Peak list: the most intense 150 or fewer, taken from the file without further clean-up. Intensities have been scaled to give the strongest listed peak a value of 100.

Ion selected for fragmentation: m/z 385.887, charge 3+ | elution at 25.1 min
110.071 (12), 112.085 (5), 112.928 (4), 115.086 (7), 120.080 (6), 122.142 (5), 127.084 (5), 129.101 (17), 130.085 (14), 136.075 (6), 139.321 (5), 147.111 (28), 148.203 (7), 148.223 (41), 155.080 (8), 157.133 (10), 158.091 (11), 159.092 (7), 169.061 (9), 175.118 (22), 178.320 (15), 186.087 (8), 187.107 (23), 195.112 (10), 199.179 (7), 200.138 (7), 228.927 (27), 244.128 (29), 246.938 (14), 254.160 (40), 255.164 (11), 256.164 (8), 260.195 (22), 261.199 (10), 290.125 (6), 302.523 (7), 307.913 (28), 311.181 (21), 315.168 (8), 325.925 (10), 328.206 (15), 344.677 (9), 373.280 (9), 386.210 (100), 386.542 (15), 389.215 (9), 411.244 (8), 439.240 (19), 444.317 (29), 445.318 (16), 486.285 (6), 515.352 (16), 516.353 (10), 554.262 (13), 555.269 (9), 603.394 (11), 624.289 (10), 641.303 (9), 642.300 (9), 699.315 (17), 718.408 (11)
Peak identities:
147.111  y1+
260.195  y2+
373.280  y3+
444.317  y4+
515.352  y5+
254.160  b2+
311.181  b3+
439.240  b4+
554.262  b5+
641.303  b6+
129.101  y1-H2O+
130.085  y1-NH3+
411.244  a4+
256.164  internal AAL
112.085  imm. R-NH3
255.164  b2+ iso1
445.318  y4+ iso1
516.353  y5+ iso1
555.269  b5+ iso1
Proposed sequence: RPGQDSAALIK
Probability: 99%
Alternative assignments: none
Mods: none
Elemental formula: C49H86N16O16
Monoisotopic mass: 1154.6408 Da
Measured neutral mass: 1154.639 Da
Stretches of unproven order: R1-P2

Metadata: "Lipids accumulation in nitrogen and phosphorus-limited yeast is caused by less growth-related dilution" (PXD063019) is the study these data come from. Species in the dataset: Yarrowia lipolytica and Rhodotorula toruloides. Conditions of this sample: strain: IFO0880; material: cells; method: label-free data-dependent acquisition, Orbitrap Fusion Lumos. The peptides result from digestion with trypsin. Fragmentation was done with HCD.